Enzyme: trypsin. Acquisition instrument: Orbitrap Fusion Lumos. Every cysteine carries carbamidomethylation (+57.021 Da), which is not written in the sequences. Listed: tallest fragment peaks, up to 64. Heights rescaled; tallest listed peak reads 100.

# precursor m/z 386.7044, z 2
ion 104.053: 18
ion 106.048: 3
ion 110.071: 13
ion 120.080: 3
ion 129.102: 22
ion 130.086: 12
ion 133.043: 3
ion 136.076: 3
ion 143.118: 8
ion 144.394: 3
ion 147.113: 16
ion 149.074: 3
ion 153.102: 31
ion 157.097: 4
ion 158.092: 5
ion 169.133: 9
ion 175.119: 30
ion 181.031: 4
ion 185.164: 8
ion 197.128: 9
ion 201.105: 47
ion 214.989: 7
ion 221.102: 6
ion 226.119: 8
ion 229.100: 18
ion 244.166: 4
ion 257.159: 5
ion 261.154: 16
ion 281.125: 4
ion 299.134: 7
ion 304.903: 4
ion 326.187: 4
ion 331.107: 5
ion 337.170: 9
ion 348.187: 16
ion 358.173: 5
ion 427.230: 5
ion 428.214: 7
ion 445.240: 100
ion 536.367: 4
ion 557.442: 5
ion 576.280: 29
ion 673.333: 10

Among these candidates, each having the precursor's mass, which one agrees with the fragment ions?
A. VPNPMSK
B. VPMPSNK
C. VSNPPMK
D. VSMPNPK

B = VPMPSNK. Series b and y, matched ions: 5 for A, 8 for B, 3 for C and 4 for D.

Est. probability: 0.99
Assignments: 104.053 (M immonium); 129.102 (y1-H2O); 130.086 (y1-NH3); 147.113 (y1); 169.133 (a2); 197.128 (b2); 201.105 (internal-PM-CO); 229.100 (internal-PM); 261.154 (y2); 281.125 (internal-PSN-H2O); 299.134 (internal-PSN); 337.170 (y6^2); 348.187 (y3); 427.230 (y4-H2O); 428.214 (y4-NH3); 445.240 (y4); 576.280 (y5); 673.333 (y6)